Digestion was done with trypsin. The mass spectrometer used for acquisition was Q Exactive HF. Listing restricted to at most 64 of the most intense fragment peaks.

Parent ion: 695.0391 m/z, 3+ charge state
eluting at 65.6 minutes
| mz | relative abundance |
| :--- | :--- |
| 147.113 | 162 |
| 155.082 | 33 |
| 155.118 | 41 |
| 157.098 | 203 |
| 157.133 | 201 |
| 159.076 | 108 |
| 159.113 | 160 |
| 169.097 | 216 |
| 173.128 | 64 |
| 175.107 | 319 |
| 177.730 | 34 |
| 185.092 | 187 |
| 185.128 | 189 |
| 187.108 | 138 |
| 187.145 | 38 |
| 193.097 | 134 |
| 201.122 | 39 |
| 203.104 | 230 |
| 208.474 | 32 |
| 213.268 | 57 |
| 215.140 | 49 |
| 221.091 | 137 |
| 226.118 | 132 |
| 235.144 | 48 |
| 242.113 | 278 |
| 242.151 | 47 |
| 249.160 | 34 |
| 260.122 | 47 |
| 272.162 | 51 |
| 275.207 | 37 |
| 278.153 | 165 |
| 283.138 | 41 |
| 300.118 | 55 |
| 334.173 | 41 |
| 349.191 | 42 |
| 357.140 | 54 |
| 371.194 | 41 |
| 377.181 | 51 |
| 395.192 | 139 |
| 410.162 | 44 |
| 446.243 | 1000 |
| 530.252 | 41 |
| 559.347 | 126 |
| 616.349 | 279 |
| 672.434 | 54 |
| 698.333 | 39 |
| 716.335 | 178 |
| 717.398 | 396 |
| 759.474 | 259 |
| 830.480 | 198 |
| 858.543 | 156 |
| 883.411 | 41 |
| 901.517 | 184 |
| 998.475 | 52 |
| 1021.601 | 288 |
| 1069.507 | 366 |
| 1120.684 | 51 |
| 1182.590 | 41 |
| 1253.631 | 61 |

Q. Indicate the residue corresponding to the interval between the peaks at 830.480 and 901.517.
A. Gap 71.037: alanine (A), residue mass 71.037.

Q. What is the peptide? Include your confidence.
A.
* SVAYHGTPQGALAITGIPAMK (prob. 0.99)

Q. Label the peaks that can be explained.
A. 147.113 -> y(1)+; 278.153 -> y(2)+; 349.191 -> y(3)+; 446.243 -> y(4)+; 616.349 -> y(6)+; 717.398 -> y(7)+; 830.480 -> y(8)+; 901.517 -> y(9)+; 187.108 -> b(2)+; 716.335 -> b(7)+; 998.475 -> b(10)+; 1069.507 -> b(11)+; 1182.590 -> b(12)+; 1253.631 -> b(13)+; 169.097 -> b(2)-H2O+; 698.333 -> b(7)-H2O+; 159.113 -> a(2)+; 157.133 -> AL-CO internal; 159.076 -> GT internal; 185.128 -> AL internal; 187.145 -> IT-CO internal; 215.140 -> IT internal; 226.118 -> PQ internal; 242.151 -> GAL internal; 272.162 -> ITG internal; 283.138 -> PQG internal
Likely co-fragmented peptide: TTGYLAGPSDVYVSLGQVKK (3+, m/z 695.04): 203.104 -> b(2)+; 260.122 -> b(3)+; 275.207 -> y(2)+; 759.474 -> y(7)+; 858.543 -> y(8)+; 1021.601 -> y(9)+